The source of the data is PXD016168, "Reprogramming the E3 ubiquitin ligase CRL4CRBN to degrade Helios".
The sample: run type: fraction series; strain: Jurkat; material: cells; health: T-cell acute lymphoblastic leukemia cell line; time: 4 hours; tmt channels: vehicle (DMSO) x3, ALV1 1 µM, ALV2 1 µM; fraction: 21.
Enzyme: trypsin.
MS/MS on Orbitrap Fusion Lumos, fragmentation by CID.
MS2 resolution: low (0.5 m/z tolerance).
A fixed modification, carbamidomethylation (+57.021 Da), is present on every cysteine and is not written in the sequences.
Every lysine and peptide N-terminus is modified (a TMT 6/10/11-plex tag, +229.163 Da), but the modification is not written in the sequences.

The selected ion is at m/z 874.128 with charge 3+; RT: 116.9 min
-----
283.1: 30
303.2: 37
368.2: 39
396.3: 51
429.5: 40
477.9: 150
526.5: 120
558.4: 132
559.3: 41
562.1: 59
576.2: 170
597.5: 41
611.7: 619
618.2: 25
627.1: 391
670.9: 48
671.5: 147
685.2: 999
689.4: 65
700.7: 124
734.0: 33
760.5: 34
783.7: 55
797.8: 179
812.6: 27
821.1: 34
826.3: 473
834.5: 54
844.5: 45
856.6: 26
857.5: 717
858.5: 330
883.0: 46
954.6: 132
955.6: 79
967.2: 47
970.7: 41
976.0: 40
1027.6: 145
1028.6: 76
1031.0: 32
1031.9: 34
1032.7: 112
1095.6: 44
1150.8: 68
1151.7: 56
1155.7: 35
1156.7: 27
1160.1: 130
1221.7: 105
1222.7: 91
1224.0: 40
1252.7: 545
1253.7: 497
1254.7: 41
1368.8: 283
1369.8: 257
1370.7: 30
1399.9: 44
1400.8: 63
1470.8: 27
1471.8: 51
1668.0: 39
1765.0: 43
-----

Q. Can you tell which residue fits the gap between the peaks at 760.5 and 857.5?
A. The gap equals 97.0 and corresponds to proline (P), which has a residue mass of 97.1.

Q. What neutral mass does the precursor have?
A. 2619.362 Da; that is (m/z − 1.00728) times 3.

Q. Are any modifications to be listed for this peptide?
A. Modifications to report: none.

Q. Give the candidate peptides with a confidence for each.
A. RGDLPGEPVAFPQGLPAGAEEQR
Chance of being right: 99%

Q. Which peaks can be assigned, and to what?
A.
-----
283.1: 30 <unassigned>
303.2: 37 <y2>
368.2: 39 <unassigned>
396.3: 51 <unassigned>
429.5: 40 <y8 2+>
477.9: 150 <b7 2+>
526.5: 120 <b8 2+>
558.4: 132 <b3>
559.3: 41 <b3 isotope>
562.1: 59 <unassigned>
576.2: 170 <b9 2+>
597.5: 41 <unassigned>
611.7: 619 <b10 2+>
618.2: 25 <unassigned>
627.1: 391 <y12 2+>
670.9: 48 <unassigned>
671.5: 147 <b4>
685.2: 999 <b11 2+>
689.4: 65 <y6>
700.7: 124 <y13 2+>
734.0: 33 <unassigned>
760.5: 34 <y7>
783.7: 55 <unassigned>
797.8: 179 <b13 2+>
812.6: 27 <unassigned>
821.1: 34 <unassigned>
826.3: 473 <b14 2+>
834.5: 54 <unassigned>
844.5: 45 <unassigned>
856.6: 26 <unassigned>
857.5: 717 <y8>
858.5: 330 <y8 isotope>
883.0: 46 <unassigned>
954.6: 132 <b7>
955.6: 79 <b7 isotope>
967.2: 47 <unassigned>
970.7: 41 <y9>
976.0: 40 <unassigned>
1027.6: 145 <y10>
1028.6: 76 <y10 isotope>
1031.0: 32 <unassigned>
1031.9: 34 <unassigned>
1032.7: 112 <unassigned>
1095.6: 44 <unassigned>
1150.8: 68 <unassigned>
1151.7: 56 <unassigned>
1155.7: 35 <y11>
1156.7: 27 <y11 isotope>
1160.1: 130 <unassigned>
1221.7: 105 <b10>
1222.7: 91 <b10 isotope>
1224.0: 40 <unassigned>
1252.7: 545 <y12>
1253.7: 497 <y12 isotope>
1254.7: 41 <unassigned>
1368.8: 283 <b11>
1369.8: 257 <b11 isotope>
1370.7: 30 <unassigned>
1399.9: 44 <y13>
1400.8: 63 <unassigned>
1470.8: 27 <y14>
1471.8: 51 <unassigned>
1668.0: 39 <unassigned>
1765.0: 43 <unassigned>
-----